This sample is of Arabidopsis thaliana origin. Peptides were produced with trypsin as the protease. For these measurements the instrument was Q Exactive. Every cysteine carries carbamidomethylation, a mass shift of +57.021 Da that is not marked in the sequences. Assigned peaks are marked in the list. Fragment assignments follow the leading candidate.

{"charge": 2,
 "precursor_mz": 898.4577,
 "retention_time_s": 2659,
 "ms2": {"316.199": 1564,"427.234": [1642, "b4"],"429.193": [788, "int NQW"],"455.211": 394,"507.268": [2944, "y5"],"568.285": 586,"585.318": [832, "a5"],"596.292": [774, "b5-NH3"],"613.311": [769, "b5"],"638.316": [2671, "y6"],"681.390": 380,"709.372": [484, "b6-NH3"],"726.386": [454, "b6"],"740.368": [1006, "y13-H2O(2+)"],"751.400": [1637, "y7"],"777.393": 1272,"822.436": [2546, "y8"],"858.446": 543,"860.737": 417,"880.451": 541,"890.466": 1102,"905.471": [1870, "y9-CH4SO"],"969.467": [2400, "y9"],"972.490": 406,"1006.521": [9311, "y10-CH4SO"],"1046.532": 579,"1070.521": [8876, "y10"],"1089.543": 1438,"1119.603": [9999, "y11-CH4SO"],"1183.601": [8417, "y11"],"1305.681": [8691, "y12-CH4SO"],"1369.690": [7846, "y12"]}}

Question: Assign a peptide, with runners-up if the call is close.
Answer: LANQWLTM[Oxidation]ALMGGFAR [99%]